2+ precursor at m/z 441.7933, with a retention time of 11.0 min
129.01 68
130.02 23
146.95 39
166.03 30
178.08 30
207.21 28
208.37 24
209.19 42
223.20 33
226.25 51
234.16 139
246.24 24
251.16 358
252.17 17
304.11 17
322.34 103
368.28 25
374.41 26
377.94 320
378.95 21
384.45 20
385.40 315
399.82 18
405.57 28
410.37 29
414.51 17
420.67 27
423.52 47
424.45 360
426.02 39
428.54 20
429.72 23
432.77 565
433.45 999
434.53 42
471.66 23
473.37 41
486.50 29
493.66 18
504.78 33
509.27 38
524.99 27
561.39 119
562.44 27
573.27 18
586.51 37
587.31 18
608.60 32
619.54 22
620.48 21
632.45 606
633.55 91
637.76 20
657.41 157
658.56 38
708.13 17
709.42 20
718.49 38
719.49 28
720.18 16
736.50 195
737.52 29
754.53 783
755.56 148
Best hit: KPALVGAVK, firm
Mods: none
Formula: C41H75N11O10
Intensity explained: 38%
Bonds covered: 7 of 8
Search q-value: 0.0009
Stretches of unproven order: G6-A7
Interpreted peaks: [(754.53, "y8"), (432.77, "p-18^2"), (377.94, "y8^2"), (736.50, "b8"), (657.41, "y7"), (755.56, "y8 isotope"), (226.25, "b2"), (209.19, "b2-17"), (473.37, "y5"), (509.27, "b5"), (658.56, "y7 isotope"), (718.49, "b8-18"), (586.51, "y6"), (410.37, "b4"), (246.24, "y2"), (587.31, "y6 isotope")]

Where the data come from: Sample details: organism: Thraustochytrium sp; strain: ATCC 26185; material: cells; treatment: NaCl 0 g/L. Protease: trypsin. Tandem mass spectra were obtained by CID. Low-resolution MS/MS; allow 0.5 m/z on fragment masses.